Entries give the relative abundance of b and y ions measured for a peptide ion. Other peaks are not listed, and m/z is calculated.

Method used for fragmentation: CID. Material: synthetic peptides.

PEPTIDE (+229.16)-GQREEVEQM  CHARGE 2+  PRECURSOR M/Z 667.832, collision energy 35
(278.117, 1) <y2>
(350.701, 2) <b4^2>
(407.159, 2) <y3>
(415.250, 10) <b2>
(460.711, 1) <y7^2>
(464.756, 5) <b6^2>
(506.228, 1) <y4>
(529.277, 22) <b7^2>
(571.351, 3) <b3>
(593.307, 24) <b8^2>
(635.271, 100) <y5>
(700.394, 2) <b4>
(829.437, 3) <b5>
(928.505, 3) <b6>
(1057.548, 6) <b7>

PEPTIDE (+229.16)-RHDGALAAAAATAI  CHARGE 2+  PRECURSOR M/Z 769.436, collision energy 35
(375.224, 1) <y4>
(386.271, 4) <b1>
(475.772, 13) <b7^2>
(511.291, 24) <b8^2>
(517.298, 1) <y6>
(523.330, 2) <b2>
(546.809, 49) <b9^2>
(582.328, 73) <b10^2>
(617.846, 82) <b11^2>
(638.357, 38) <b3>
(659.372, 100) <y8>
(668.370, 57) <b12^2>
(695.379, 84) <b4>
(703.889, 64) <b13^2>
(879.500, 6) <b6>
(950.537, 7) <b7>
(1021.574, 8) <b8>
(1092.611, 7) <b9>
(1152.601, 1) <y13>
(1163.648, 5) <b10>
(1234.685, 6) <b11>

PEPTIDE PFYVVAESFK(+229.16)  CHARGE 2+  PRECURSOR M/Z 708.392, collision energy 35
(245.128, 11) <b2>
(376.276, 60) <y1>
(408.192, 32) <b3>
(455.266, 2) <y6^2>
(504.800, 28) <y7^2>
(507.260, 46) <b4>
(523.344, 62) <y2>
(586.332, 6) <y8^2>
(606.329, 53) <b5>
(610.376, 97) <y3>
(659.866, 12) <y9^2>
(677.366, 60) <b6>
(739.419, 66) <y4>
(806.408, 36) <b7>
(810.456, 100) <y5>
(893.440, 34) <b8>
(909.524, 58) <y6>
(1008.593, 19) <y7>
(1040.509, 7) <b9>
(1171.656, 10) <y8>

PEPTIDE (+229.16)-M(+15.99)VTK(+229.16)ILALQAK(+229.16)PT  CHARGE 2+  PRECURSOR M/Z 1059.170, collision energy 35
(574.376, 7) <y3>
(645.413, 14) <y4>
(736.967, 2) <b9^2>
(771.013, 5) <y10^2>
(772.486, 2) <b10^2>
(773.472, 14) <y5>
(821.537, 2) <y11^2>
(871.071, 18) <y12^2>
(886.556, 16) <y6>
(934.580, 7) <b4>
(951.115, 100) <b11^2>
(957.593, 20) <y7>
(999.641, 2) <b12^2>
(1047.664, 2) <b5>
(1070.677, 11) <y8>
(1160.748, 9) <b6>
(1183.761, 9) <y9>
(1231.785, 9) <b7>
(1344.869, 9) <b8>
(1472.927, 7) <b9>
(1541.019, 5) <y10>
(1543.965, 7) <b10>
(1642.067, 5) <y11>
(1741.135, 2) <y12>

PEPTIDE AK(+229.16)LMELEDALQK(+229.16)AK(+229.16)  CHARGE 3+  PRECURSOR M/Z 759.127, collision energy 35
(376.276, 16) <y1>
(447.313, 56) <y2>
(458.280, 2) <b6^2>
(466.818, 1) <y4^2>
(523.360, 2) <y5^2>
(558.879, 1) <y6^2>
(615.834, 77) <b9^2>
(616.392, 18) <y7^2>
(672.376, 60) <b10^2>
(673.427, 7) <b4>
(680.914, 2) <y8^2>
(737.456, 100) <y9^2>
(801.977, 3) <y10^2>
(802.469, 56) <b5>
(804.571, 2) <y3>
(915.034, 65) <b12^2>
(915.553, 18) <b6>
(932.629, 19) <y4>
(950.553, 17) <b13^2>
(1044.596, 23) <b7>
(1045.713, 11) <y5>
(1230.660, 9) <b9>
(1231.777, 3) <y7>
(1343.744, 4) <b10>
(1473.904, 1) <y9>

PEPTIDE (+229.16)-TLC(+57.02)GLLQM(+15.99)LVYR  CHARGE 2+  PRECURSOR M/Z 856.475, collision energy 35
(331.218, 67) <b1>
(338.182, 19) <y2>
(437.251, 11) <y3>
(444.302, 67) <b2>
(550.335, 63) <y4>
(604.333, 59) <b3>
(634.828, 11) <y10^2>
(661.354, 37) <b4>
(691.370, 7) <y11^2>
(697.370, 15) <y5>
(774.438, 93) <b5>
(887.522, 100) <b6>
(938.513, 44) <y7>
(1015.581, 74) <b7>
(1051.597, 7) <y8>
(1108.618, 52) <y9>
(1162.616, 26) <b8>
(1268.649, 52) <y10>
(1275.700, 26) <b9>
(1374.769, 48) <b10>
(1381.733, 48) <y11>
(1537.832, 22) <b11>